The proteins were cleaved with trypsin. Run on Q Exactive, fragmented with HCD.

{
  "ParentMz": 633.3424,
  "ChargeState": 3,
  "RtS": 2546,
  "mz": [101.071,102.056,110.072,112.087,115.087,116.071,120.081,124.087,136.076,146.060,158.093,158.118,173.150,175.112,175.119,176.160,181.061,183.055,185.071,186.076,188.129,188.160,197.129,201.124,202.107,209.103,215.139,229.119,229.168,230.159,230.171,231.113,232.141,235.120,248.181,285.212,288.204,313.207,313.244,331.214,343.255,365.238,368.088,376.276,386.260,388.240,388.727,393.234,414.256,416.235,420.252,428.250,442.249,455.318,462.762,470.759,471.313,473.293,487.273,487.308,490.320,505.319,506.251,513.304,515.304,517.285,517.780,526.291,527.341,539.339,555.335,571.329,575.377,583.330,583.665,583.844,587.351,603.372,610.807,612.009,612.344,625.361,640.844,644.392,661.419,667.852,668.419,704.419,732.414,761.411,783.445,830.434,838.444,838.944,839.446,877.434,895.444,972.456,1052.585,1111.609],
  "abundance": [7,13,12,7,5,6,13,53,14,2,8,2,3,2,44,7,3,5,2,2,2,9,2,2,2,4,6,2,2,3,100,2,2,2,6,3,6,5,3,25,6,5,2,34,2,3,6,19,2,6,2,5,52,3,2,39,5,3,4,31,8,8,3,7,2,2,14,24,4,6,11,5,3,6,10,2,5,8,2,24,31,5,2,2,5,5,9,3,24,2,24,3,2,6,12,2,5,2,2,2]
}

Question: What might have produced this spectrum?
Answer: [TMT6plex]-M[Oxidation]ELLDQFDK[TMT6plex]ER
Est. probability: 0.95
Runners-up: none

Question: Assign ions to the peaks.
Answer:
  101.07 Q immonium
  102.06 E immonium
  112.09 R-NH3 immonium
  120.08 F immonium
  158.09 y1-NH3
  175.12 y1
  230.17 whole tag
  331.21 y3^2
  388.73 y4^2
  442.25 b2-CH4SO
  506.25 b2
  517.29 y6-H2O^2
  517.78 y6-NH3^2
  526.29 y6^2
  555.34 b3-CH4SO
  612.01 precursor-CH4SO^3
  612.34 precursor-CH4SO^3+i
  644.39 y3-NH3
  661.42 y3
  668.42 b4-CH4SO
  704.42 a4
  732.41 b4
  761.41 y10^2
  783.45 b5-CH4SO

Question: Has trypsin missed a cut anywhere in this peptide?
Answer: After K9; 1 in total.

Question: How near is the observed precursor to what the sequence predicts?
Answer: The deviation from the calculated m/z of 633.3413 is +1.7 ppm.

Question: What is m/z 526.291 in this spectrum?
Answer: For m/z 526.291, the assignment is y6^2: the last 6 residues (QFDKER), charge 2+.

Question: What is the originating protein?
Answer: RIKEN cDNA 9330159F19 gene (9330159F19Rik, D3Z623), residues 33 to 43.